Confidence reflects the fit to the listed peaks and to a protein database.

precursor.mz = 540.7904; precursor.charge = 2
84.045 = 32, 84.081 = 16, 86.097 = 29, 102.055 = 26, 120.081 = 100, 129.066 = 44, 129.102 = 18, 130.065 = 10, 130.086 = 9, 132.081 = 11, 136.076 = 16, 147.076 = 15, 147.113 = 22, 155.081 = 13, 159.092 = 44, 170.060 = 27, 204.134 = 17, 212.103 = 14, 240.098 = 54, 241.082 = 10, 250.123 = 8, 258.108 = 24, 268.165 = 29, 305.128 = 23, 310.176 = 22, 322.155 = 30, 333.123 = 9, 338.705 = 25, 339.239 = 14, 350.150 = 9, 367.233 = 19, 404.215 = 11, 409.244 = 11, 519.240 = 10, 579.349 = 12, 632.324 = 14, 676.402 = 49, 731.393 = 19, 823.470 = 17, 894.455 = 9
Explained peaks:
84.045 → imm(E-H2O)
84.081 → imm(K-NH3)
86.097 → imm(L/I)
102.055 → a1
120.081 → imm(F)
129.102 → y1-H2O
130.086 → y1-NH3
136.076 → imm(Y)
147.113 → y1
155.081 → int. PG
240.098 → b2-H2O
241.082 → b2-NH3
258.108 → b2
268.165 → int. PGL
310.176 → y2
338.705 → y6++
367.233 → int. PGLV
409.244 → y3
579.349 → y5
676.402 → y6
823.470 → y7
Hits:
1. EQFPGLVYK [very strong]
Modifications: none; Molecular formula: C52H77N11O14; Error: +1.0 ppm; Protein's organism: Methanothermobacter thermautotrophicus; Order not shown by the fragments: E1-Q2, G5-L6
Likely co-fragmented peptide: WYVIDAEGK (2+, m/z 540.77): y2 204.134, b2 350.150, y4 404.215, y5 519.240, y6 632.324, y7 731.393, y8 894.455

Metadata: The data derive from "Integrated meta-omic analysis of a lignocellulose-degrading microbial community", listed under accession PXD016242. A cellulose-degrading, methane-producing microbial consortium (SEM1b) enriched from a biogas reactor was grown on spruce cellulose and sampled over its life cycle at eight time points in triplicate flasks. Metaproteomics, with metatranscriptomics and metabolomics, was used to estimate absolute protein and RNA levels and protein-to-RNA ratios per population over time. Sample conditions: organism: SEM1b microbial consortium (Ruminiclostridium thermocellum, Coprothermobacter proteolyticus, Methanothermobacter thermautotrophicus and others); material: cells from culture; medium: spruce cellulose medium; time: 13 h. The protein sample was treated with trypsin for digestion. Mass spectrometer: Q Exactive. Fragmentation method: HCD.